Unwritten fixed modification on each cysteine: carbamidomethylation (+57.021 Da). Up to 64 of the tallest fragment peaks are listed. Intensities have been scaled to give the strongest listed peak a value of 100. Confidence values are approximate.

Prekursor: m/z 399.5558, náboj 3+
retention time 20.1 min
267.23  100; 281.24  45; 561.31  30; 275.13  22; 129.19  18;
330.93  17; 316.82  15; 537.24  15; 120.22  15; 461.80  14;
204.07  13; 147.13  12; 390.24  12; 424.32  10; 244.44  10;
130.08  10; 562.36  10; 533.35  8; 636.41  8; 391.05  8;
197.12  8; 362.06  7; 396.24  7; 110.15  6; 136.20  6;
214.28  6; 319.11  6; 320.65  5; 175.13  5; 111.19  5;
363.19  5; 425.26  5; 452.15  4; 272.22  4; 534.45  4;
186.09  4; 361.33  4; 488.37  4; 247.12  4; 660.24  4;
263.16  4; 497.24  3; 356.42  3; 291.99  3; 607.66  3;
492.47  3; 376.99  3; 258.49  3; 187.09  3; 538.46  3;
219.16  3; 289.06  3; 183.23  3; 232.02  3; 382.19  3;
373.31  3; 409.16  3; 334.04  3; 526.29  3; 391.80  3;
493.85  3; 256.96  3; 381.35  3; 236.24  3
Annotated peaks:
- 147.13: y(1) +K
- 204.07: y(2) +G
- 275.13: y(3) +A
- 390.24: y(4) +D
- 537.24: y(5) +F
- 636.41: y(6) +V
- 424.32: b(4)
- 561.31: b(5) +H
- 281.24: b(5)++
- 330.93: b(6)++ +V
- 461.80: b(8)++ +FD
- 497.24: b(9)++ +A
- 197.12: b(2)-NH3
- 129.19: y(1)-H2O or y(3)-H2O++
- 110.15: imm. H
- 120.22: imm. F
- 562.36: b(5) M+1
Call: GRPLHVFDAGK - almost certain, 99%
Mods: none; Explained intensity: 45%; Backbone bonds with an ion: 7 of 10; Observed mass: 1195.646 Da

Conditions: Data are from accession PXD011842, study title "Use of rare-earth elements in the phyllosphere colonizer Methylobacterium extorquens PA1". organism=Methylorubrum extorquens PA1. Recorded for this sample: strain: PA1; material: bacterial cells; setting: in planta (Arabidopsis thaliana phyllosphere). Proteins were proteolysed with trypsin. Spectra were acquired by HCD fragmentation; the instrument was Orbitrap Fusion. Low-resolution MS/MS; allow 0.5 m/z on fragment masses.